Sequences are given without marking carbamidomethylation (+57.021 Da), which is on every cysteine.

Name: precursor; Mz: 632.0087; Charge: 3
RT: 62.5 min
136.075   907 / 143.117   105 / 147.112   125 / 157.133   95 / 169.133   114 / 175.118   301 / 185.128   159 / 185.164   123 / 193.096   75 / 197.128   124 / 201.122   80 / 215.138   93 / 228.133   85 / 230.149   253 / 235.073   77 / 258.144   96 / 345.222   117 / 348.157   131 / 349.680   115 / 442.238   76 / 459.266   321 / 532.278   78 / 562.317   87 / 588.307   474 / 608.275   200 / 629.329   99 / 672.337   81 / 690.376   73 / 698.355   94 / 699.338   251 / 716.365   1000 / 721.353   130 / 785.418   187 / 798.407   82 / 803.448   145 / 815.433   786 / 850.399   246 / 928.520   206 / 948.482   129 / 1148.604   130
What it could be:
1. ISM[Dioxidation]LAVVGYLVQENGIR (0.85)
2. something unlisted (0.15)
Monoisotopic mass: 1893.0030 Da
Precursor mass error: +0.7 ppm
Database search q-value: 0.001
Neutral mass: 1893.004 Da
Order not shown by the fragments: I1-S2, M3-V7, G8-Y9, G15-I16
Annotated peaks:
136.075   907 [imm. Y] / 143.117   105 [?] / 147.112   125 [?] / 157.133   95 [int. LA-CO] / 169.133   114 [?] / 175.118   301 [y1] / 185.128   159 [int. LA] / 185.164   123 [?] / 193.096   75 [?] / 197.128   124 [?] / 201.122   80 [b2] / 215.138   93 [?] / 228.133   85 [int. VQ] / 230.149   253 [?] / 235.073   77 [?] / 258.144   96 [?] / 345.222   117 [y3] / 348.157   131 [int. M[Dioxidation]LA] / 349.680   115 [y6-H2O++] / 442.238   76 [y4-NH3] / 459.266   321 [y4] / 532.278   78 [?] / 562.317   87 [?] / 588.307   474 [y5] / 608.275   200 [?] / 629.329   99 [b6-H2O] / 672.337   81 [?] / 690.376   73 [?] / 698.355   94 [y6-H2O] / 699.338   251 [y6-NH3] / 716.365   1000 [y6] / 721.353   130 [?] / 785.418   187 [b8-H2O] / 798.407   82 [y7-NH3] / 803.448   145 [?] / 815.433   786 [y7] / 850.399   246 [?] / 928.520   206 [y8] / 948.482   129 [b9-H2O] / 1148.604   130 [y10]

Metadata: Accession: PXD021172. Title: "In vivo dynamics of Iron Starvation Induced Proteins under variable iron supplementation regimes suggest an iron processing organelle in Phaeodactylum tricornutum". Sample: Phaeodactylum tricornutum. Recorded for this sample: material: cells. Proteins were proteolysed with trypsin. The data come from Q Exactive Plus.